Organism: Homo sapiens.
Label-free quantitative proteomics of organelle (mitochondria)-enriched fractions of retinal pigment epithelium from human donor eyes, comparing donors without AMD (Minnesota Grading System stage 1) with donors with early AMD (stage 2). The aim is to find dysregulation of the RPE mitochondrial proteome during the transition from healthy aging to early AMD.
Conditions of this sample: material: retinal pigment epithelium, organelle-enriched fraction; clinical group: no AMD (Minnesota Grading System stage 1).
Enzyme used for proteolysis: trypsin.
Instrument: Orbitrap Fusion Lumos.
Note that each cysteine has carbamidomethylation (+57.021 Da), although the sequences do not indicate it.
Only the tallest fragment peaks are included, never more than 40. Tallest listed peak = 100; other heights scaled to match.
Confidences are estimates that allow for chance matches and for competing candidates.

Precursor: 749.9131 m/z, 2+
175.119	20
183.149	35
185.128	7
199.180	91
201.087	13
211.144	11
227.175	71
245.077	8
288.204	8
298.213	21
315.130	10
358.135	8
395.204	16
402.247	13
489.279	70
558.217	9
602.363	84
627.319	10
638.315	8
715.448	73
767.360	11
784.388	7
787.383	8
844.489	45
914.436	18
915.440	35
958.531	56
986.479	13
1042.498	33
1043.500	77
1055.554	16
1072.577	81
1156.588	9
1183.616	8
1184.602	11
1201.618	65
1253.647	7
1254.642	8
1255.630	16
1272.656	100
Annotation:
* 175.119 = y1 +R
* 288.204 = y2 +I
* 402.247 = y3 +N
* 489.279 = y4 +S
* 602.363 = y5 +I
* 715.448 = y6 +I
* 844.489 = y7 +E
* 958.531 = y8 +N
* 1072.577 = y9 +N
* 1201.618 = y10 +E
* 1272.656 = y11 +A
* 227.175 = b2 +LL
* 298.213 = b3 +A
* 784.388 = b7
* 1055.554 = y9-NH3
* 1183.616 = y10-H2O
* 1184.602 = y10-NH3
* 1254.642 = y11-H2O
* 1255.630 = y11-NH3
* 638.315 = b6-NH3
* 767.360 = b7-NH3
* 199.180 = a2
* 185.128 = int(LA)
* 201.087 = int(AE)
* 315.130 = int(AEN)
* 358.135 = int(ENN)
Candidates: {"LLAENNEIISNIR": "very strong"}
PTMs: none
Elemental formula: C64H111N19O22
Calculated mass: 1497.8151 Da
Mass error: -2.3 ppm
Protein match: Alpha-mannosidase 2 (MAN2A1, Q16706)
Position in protein: 61-73
Species: Homo sapiens
Observed mass: 1497.812 Da
Stretches of unproven order: none